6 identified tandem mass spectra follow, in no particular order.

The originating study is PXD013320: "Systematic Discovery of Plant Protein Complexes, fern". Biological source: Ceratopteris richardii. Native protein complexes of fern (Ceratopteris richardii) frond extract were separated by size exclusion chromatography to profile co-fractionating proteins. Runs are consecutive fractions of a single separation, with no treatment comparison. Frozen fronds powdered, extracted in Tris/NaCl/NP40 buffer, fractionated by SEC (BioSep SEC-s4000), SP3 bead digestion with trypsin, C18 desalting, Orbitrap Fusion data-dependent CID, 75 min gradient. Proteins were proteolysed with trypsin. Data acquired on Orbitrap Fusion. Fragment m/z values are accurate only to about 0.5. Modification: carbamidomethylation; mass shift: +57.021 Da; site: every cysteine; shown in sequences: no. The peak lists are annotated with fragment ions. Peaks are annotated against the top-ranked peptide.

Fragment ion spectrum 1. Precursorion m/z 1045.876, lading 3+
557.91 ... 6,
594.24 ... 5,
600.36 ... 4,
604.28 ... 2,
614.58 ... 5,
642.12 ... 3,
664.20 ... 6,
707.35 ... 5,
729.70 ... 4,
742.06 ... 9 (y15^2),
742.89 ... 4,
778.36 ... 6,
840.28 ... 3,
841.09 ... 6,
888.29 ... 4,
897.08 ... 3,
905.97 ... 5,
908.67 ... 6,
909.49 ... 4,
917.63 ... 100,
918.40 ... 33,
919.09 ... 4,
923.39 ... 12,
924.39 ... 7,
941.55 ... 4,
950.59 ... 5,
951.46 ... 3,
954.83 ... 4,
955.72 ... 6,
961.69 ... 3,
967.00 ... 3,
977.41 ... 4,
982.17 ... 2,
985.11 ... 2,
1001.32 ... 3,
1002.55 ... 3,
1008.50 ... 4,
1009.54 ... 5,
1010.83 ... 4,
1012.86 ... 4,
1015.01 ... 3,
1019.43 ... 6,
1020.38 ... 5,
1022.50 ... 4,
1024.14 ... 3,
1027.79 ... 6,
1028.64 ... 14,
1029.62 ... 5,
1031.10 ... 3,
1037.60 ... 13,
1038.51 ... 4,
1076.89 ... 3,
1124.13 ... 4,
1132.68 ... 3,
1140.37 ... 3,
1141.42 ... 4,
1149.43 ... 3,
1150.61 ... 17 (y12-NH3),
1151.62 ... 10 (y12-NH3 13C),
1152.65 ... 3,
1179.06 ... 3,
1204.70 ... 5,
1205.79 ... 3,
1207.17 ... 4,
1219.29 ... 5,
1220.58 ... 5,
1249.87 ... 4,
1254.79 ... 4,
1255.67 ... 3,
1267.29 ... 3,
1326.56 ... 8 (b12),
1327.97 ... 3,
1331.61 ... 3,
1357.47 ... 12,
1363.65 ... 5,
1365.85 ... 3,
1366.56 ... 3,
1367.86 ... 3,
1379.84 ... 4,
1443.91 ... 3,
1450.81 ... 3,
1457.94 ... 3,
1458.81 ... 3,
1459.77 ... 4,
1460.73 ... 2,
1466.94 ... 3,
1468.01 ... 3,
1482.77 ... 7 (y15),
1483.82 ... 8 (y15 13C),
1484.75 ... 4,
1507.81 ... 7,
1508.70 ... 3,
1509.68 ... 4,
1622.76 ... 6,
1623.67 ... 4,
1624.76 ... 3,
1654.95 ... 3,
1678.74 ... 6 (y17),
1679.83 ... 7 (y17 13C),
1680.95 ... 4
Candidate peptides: {"HIQHLAGVEELVMPVPAFNVINGGSHAGNK": "90%"}
Explained intensity: 12%
From protein: phosphopyruvate hydratase (KP509_08G051400, A0A8T2UCE3)

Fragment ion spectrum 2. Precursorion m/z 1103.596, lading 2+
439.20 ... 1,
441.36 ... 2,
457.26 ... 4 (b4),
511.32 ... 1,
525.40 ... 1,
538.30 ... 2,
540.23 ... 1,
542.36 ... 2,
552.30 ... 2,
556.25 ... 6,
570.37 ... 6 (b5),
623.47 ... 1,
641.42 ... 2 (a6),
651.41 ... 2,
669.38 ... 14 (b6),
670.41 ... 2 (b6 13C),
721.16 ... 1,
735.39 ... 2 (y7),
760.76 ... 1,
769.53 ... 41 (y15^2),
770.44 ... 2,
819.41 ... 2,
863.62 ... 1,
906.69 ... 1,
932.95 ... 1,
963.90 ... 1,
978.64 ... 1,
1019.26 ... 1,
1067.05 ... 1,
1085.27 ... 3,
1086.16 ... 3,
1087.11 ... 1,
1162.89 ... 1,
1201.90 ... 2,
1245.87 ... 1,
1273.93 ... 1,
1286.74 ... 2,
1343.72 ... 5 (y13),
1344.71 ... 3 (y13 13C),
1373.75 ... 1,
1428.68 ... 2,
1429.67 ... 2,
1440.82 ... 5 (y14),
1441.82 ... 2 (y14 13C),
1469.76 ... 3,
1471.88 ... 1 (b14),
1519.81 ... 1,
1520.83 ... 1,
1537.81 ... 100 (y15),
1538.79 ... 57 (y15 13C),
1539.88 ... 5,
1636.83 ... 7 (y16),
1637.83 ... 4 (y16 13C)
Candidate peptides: {"EVIDIVPPGPELIVSEGESVK": "90%"}
Explained intensity: 80%

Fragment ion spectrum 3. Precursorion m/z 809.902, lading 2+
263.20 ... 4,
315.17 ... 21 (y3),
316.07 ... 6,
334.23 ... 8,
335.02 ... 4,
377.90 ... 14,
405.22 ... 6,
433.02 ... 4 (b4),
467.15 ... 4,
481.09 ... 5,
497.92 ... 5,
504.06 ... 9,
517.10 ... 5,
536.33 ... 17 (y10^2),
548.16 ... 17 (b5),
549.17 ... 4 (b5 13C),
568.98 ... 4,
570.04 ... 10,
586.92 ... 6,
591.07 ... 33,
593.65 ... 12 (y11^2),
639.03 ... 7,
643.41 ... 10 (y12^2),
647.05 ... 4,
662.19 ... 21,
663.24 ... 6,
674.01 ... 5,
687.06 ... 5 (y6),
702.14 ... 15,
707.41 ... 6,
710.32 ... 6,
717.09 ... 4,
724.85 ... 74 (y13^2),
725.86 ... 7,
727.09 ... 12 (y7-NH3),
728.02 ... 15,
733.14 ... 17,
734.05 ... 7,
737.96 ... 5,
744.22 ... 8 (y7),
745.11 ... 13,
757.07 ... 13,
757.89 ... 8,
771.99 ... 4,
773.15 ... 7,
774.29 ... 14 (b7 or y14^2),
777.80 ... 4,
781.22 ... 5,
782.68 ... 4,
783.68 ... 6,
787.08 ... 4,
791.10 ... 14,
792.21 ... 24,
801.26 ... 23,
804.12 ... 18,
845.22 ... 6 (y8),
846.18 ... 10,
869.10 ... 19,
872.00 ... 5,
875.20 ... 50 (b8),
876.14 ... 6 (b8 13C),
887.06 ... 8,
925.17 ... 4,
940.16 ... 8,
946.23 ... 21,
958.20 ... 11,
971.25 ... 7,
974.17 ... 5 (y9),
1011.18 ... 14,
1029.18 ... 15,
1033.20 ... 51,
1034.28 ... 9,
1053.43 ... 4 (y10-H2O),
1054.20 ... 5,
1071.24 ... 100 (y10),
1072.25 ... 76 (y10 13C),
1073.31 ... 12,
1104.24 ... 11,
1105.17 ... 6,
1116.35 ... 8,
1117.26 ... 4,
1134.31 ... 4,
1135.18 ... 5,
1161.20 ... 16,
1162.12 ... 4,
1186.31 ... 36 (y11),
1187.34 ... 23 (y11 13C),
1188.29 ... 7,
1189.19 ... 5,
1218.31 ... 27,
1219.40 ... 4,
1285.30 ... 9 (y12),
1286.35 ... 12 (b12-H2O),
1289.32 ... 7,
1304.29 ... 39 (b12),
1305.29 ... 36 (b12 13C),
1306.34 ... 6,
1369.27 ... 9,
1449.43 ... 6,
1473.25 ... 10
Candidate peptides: {"AVYVDPETGKEDPAK": "99%"}
Explained intensity: 45%

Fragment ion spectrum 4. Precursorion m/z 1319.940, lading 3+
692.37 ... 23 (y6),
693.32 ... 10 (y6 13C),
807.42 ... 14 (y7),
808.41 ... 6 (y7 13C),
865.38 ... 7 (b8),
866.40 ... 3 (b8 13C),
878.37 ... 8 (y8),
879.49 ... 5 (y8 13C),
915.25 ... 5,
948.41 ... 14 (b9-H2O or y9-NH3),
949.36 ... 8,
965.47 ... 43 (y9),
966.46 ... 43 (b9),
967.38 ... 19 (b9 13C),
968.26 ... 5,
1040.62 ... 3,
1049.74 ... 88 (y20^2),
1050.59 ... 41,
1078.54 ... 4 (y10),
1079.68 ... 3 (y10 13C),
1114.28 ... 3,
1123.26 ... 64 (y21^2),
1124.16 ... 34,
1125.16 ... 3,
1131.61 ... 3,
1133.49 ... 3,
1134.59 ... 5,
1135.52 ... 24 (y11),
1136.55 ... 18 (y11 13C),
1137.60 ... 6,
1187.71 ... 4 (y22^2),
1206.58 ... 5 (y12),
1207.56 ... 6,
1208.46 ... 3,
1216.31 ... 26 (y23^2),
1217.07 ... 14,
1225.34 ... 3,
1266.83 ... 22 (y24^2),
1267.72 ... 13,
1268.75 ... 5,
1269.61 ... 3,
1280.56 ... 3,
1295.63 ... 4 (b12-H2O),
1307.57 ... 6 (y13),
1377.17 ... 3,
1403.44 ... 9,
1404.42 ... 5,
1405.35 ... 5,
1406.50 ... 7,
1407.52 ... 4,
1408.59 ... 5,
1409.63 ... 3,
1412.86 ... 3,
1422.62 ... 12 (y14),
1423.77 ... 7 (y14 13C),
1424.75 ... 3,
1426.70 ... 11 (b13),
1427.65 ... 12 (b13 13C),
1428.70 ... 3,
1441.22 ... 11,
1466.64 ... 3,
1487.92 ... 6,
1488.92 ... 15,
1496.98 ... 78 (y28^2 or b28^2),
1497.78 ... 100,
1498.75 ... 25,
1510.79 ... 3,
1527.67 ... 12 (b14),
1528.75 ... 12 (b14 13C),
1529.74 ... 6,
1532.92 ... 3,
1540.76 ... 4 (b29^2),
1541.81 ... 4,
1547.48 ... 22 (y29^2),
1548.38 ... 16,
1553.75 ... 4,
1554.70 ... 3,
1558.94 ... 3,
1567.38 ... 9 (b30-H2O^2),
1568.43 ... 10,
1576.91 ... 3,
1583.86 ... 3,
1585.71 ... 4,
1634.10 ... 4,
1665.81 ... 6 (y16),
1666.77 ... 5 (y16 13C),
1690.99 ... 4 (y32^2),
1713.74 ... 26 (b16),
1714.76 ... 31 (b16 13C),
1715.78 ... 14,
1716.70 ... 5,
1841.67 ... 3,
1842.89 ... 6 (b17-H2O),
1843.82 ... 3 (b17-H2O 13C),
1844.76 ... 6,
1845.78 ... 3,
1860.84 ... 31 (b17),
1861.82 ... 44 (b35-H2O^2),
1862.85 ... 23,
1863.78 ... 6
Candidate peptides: {"YLGPFSEATPSYLTGEFPGDYGWDTAGLSADPETFAK": "99%"}
Explained intensity: 61%
From protein: Chlorophyll a-b binding protein, chloroplastic (KP509_37G024700, A0A8T2Q6H9)

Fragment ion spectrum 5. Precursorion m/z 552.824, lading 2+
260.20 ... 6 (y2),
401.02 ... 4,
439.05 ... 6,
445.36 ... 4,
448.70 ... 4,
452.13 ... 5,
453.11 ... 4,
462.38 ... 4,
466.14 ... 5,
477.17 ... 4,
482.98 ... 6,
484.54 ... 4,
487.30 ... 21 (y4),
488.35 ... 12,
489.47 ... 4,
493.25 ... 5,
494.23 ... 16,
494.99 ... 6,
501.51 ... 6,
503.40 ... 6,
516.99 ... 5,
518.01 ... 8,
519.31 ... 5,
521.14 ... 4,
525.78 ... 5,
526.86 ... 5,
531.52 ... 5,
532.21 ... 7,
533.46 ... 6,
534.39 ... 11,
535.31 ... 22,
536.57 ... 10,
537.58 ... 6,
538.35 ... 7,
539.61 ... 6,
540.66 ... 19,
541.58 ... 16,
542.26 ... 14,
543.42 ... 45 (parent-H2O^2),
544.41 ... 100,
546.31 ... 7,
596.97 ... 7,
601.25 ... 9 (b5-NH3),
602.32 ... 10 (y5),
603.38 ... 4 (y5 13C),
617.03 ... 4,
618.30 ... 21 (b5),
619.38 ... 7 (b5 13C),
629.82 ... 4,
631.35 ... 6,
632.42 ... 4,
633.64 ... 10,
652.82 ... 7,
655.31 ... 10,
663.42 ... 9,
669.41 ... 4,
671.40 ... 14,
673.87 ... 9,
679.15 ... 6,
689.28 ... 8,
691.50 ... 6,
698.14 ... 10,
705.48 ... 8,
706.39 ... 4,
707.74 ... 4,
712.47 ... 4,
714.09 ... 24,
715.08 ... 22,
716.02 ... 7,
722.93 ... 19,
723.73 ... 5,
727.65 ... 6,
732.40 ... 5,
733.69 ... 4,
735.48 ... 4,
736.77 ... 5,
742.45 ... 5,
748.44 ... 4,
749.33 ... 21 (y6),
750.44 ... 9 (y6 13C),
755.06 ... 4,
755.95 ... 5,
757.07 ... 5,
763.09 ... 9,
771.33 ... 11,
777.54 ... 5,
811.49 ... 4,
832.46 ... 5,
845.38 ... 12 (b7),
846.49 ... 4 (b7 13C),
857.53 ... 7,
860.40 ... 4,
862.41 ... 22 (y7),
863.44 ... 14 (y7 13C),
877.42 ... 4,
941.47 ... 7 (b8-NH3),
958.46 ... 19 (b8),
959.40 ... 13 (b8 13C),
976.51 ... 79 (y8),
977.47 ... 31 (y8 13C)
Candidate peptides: {"KNLFDNLIK": "99%"}
Explained intensity: 34%
From protein: protein-serine/threonine phosphatase (KP509_13G081500, A0A8T2TF53)

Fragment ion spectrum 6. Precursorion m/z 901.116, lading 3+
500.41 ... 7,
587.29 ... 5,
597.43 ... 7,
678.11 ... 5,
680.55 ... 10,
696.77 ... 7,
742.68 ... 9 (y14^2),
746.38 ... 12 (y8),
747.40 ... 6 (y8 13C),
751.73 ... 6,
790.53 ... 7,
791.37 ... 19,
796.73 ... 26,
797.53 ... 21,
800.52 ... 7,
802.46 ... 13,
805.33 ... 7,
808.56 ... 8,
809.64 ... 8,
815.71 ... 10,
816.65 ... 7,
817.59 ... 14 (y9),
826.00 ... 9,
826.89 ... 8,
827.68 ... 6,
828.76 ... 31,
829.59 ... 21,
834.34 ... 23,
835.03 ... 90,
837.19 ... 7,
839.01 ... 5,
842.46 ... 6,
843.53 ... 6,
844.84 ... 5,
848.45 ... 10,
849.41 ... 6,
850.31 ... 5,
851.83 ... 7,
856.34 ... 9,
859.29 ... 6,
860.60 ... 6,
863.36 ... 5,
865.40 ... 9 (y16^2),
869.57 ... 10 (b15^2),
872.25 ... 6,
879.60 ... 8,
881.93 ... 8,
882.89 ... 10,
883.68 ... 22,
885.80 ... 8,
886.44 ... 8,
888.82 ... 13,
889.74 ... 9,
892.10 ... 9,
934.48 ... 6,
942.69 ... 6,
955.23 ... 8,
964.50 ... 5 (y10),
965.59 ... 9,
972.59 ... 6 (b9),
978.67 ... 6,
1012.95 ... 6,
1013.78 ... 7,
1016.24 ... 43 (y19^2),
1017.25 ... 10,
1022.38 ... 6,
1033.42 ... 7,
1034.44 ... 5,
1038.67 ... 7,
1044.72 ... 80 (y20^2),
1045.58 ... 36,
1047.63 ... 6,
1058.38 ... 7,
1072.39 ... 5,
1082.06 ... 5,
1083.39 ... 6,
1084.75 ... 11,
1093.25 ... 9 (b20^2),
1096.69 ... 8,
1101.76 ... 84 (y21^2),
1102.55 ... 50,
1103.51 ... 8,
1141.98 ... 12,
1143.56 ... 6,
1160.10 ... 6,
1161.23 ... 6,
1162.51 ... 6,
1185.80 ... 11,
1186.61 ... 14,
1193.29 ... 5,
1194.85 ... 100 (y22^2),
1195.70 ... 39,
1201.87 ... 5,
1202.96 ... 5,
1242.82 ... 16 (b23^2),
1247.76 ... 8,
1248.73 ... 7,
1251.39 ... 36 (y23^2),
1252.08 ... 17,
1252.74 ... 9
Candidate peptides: {"TVIWNGPM[Oxidation]GVFEFDKFAAGTEAVAK": "99%"}
Explained intensity: 32%
From protein: Phosphoglycerate kinase (KP509_10G078900, A0A8T2TYZ2)